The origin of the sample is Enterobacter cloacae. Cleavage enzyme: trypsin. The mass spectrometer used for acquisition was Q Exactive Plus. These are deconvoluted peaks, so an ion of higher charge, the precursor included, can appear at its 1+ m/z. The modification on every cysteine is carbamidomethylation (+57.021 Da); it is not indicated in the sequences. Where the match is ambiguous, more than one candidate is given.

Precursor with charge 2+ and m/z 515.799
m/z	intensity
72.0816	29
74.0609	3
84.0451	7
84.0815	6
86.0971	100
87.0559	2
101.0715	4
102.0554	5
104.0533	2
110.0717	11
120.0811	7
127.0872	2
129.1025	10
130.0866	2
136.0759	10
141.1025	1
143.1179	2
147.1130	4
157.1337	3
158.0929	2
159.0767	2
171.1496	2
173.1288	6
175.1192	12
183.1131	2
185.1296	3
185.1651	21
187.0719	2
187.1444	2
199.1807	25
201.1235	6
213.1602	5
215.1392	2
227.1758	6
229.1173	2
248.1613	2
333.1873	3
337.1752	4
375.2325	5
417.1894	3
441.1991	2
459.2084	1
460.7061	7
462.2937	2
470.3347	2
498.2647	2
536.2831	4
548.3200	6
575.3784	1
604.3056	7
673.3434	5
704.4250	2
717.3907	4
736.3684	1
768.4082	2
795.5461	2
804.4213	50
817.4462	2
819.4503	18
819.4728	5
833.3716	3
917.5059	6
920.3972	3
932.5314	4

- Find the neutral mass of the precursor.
  It is 1029.583 Da, since (m/z − 1.00728) × 2 gives that value.

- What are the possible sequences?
  IISINDLSR
Estimated confidence: high

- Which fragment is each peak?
    86.0971 imm. L/I
  87.0559 imm. N
  158.0929 y1-17
  173.1288 internal-IS-28
  175.1192 y1
  183.1131 internal-IS-18
  199.1807 a2
  201.1235 internal-IS
  227.1758 b2
  229.1173 internal-DL
  375.2325 y3
  604.3056 y5
  717.3907 y6
  804.4213 y7
  917.5059 y8

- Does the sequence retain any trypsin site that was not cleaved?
  Zero missed sites.

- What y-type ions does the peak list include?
  y1, y3, y5, y6, y7 and y8.

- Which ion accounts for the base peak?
  It is imm. L/I at m/z 86.0971: the immonium ion of leucine or isoleucine.

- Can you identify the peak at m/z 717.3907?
  The peak at m/z 717.3907 is assigned to y6, which represents the last 6 residues (INDLSR), charge 1+.